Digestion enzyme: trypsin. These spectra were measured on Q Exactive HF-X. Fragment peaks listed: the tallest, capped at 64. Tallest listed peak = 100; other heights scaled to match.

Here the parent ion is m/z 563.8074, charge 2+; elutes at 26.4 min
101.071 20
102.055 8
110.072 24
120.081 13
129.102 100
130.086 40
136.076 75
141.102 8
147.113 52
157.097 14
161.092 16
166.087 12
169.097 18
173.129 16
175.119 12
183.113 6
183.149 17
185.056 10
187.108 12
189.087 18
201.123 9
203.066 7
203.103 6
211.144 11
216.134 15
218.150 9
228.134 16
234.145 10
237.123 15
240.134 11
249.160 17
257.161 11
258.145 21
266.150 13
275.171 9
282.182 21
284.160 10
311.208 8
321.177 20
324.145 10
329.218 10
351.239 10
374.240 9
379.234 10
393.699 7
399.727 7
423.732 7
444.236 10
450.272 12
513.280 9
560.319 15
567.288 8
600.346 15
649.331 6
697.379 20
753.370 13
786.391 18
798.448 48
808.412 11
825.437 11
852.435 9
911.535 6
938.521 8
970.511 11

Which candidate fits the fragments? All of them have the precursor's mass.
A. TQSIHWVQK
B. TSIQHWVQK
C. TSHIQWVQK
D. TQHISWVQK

Answer: B

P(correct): 99%
Peak identities: 101.071: Imm-Q, 110.072: Imm-H, 129.102: y1-H2O, 130.086: y1-NH3, 147.113: y1, 161.092: a2, 189.087: b2, 257.161: y2-H2O, 258.145: y2-NH3, 275.171: y2, 284.160: b3-H2O, 374.240: y3, 513.280: y8 2+, 560.319: y4, 567.288: b5, 697.379: y5, 753.370: b6, 808.412: y6-NH3, 825.437: y6, 852.435: b7, 938.521: y7